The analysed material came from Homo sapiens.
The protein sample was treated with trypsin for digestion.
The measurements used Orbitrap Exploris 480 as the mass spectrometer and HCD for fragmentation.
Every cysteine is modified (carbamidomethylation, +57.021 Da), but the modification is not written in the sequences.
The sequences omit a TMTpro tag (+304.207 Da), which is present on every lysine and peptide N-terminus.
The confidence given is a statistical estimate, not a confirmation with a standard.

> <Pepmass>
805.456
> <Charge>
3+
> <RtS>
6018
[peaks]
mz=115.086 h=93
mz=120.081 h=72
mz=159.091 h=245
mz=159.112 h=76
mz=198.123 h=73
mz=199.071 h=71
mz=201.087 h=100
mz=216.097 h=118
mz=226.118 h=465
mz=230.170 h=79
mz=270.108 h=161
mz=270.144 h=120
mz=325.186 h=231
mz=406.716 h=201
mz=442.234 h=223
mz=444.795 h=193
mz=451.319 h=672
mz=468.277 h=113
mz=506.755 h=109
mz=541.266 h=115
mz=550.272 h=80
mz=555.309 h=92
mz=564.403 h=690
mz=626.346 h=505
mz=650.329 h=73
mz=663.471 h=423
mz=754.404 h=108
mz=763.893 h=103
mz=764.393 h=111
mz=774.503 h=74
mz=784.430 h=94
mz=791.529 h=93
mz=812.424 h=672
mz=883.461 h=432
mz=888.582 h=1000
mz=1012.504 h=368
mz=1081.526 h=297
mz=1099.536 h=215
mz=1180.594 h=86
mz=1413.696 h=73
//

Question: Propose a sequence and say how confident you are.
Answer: YSAWAESVTNLPQVIK (very strong, 99%)

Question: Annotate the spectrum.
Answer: imm(W) = 159.091, int PQ-CO = 198.123, int AE = 201.087, int TN = 216.097, int PQ = 226.118, int NLP = 325.186, y5^2 = 444.795, y1 = 451.319, b1 = 468.277, b2 = 555.309, y2 = 564.403, b3 = 626.346, y3 = 663.471, y4-NH3 = 774.503, a4 = 784.430, y4 = 791.529, b4 = 812.424, b5 = 883.461, y5 = 888.582, b6 = 1012.504, b7-H2O = 1081.526, b7 = 1099.536, b8-H2O = 1180.594, b10 = 1413.696

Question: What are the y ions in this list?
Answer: y1, y2, y3, y4 and y5.